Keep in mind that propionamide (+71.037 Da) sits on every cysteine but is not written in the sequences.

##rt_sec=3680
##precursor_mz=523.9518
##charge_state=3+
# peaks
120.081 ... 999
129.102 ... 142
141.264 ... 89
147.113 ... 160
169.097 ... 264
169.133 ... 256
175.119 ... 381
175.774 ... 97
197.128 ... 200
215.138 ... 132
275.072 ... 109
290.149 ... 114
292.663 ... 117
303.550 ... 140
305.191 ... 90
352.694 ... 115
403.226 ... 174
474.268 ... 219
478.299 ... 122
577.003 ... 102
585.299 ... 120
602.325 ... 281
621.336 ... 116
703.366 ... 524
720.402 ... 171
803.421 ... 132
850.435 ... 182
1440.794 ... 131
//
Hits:
1. VPPAINQFTQALDR	99%
Intensity explained: 75% | From protein: Large ribosomal subunit protein eL8 (RPL7A, Q2TBQ5) | Organism: Bos taurus
Labelled peaks: 120.081 -> imm(F); 169.097 -> int. PA; 169.133 -> a2; 175.119 -> y1; 197.128 -> b2; 290.149 -> y2; 292.663 -> y5-H2O++; 403.226 -> y3; 474.268 -> y4; 478.299 -> b5; 585.299 -> y5-NH3; 602.325 -> y5; 621.336 -> int. PPAINQ; 703.366 -> y6; 720.402 -> b7; 850.435 -> y7

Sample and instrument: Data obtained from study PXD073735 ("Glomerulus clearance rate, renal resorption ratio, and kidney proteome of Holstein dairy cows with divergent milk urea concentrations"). Sample species: Bos taurus. The sample: strain: German Holstein; material: kidney cortex and medulla; medium: total mixed ration, 15% crude protein. Digestion protease: trypsin. The experiment used Q Exactive HF as its mass spectrometer.